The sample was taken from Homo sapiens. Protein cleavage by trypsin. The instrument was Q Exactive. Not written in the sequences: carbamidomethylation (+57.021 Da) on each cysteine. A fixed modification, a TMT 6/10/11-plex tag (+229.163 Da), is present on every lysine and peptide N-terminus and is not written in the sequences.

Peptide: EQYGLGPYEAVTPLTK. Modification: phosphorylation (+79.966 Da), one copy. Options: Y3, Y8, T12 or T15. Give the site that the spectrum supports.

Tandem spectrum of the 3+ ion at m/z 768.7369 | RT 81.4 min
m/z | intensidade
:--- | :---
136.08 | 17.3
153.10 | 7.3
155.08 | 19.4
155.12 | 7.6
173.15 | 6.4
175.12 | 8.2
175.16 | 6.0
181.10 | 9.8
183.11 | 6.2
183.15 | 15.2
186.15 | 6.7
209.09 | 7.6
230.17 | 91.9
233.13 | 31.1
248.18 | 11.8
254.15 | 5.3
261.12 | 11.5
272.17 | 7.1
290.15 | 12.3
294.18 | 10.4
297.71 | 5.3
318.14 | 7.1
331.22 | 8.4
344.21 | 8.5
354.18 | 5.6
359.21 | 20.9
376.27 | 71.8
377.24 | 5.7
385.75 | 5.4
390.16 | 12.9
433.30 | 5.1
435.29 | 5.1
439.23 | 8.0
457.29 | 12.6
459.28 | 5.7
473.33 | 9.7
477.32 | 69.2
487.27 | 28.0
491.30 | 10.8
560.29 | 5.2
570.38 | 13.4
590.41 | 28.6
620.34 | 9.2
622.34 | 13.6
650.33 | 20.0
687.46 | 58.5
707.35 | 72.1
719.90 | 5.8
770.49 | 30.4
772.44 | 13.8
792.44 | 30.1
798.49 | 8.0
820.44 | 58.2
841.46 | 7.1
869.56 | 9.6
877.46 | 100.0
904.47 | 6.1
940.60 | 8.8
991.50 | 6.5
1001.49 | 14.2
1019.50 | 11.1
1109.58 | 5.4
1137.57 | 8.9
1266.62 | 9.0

The modification resides on T12; written in full, EQYGLGPYEAVT[Phospho]PLTK. T12, not T15, is consistent with y2 at 477.32, y3 at 590.41 and y4 at 687.46. The site that agrees with b8 at 1137.57 and b9 at 1266.62 is T12 and not Y8. The modification must be on T12, not on Y3, to fit b4 at 707.35, b5 at 820.44 and b6 at 877.46.

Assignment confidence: 99%
What each peak is: 136.08 -> imm(Y); 155.08 -> int. GP; 230.17 -> tag ion; 233.13 -> int. PY-CO; 261.12 -> int. PY; 318.14 -> int. GPY; 331.22 -> a1; 359.21 -> b1; 376.27 -> y1; 385.75 -> y5-H3PO4(2+); 390.16 -> int. PYE; 435.29 -> y6-H3PO4(2+); 459.28 -> a2; 477.32 -> y2; 487.27 -> b2; 590.41 -> y3; 622.34 -> a3; 650.33 -> b3; 687.46 -> y4; 707.35 -> b4; 770.49 -> y5-H3PO4; 792.44 -> a5; 820.44 -> b5; 869.56 -> y6-H3PO4; 877.46 -> b6; 940.60 -> y7-H3PO4; 1109.58 -> a8; 1137.57 -> b8; 1266.62 -> b9